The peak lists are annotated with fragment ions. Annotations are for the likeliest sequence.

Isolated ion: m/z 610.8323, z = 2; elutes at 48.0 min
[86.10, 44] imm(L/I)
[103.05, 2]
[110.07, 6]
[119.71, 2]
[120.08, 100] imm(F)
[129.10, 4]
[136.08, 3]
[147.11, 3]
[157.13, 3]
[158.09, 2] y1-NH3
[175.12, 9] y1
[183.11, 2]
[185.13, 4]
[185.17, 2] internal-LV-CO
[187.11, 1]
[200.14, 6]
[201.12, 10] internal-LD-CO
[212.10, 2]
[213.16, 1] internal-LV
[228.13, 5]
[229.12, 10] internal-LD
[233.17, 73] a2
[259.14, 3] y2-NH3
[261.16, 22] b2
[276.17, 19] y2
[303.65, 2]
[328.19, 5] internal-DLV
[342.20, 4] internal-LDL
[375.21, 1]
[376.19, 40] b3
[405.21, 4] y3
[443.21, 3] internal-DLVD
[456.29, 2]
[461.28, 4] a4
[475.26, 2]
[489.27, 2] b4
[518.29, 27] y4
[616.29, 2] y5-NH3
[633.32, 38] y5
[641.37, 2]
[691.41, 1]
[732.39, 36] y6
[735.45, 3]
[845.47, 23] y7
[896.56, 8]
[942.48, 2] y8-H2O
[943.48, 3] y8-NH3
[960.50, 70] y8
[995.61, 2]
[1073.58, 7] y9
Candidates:
  FLDLVDLETR | almost certain
PTMs: none
Formula: C55H89N13O18
Theoretical neutral mass: 1219.6449 Da
Backbone bonds with an ion: 9 of 9
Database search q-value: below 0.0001
Source protein: Uncharacterized protein (C5615_17885, A0A2S8IQJ2)
Location: 10-19
Measured neutral mass: 1219.650 Da
Residues whose order the peaks leave open: none

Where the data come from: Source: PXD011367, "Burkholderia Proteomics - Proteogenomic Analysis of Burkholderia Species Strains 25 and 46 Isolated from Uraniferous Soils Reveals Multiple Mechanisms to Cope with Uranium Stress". Species: Burkholderia sp. H5.7(2011). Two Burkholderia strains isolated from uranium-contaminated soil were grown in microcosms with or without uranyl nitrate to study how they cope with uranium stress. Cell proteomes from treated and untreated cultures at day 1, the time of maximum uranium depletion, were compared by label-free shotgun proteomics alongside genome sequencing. Conditions of this sample: strain: SRS-46; genome: SAMN08567954; material: cells; treatment: untreated (no uranium); dose: 0 µM uranium; time: 1 day; medium: 4 M medium with 0.04% yeast extract. Proteins were cut into peptides with trypsin. For these measurements the instrument was Q Exactive.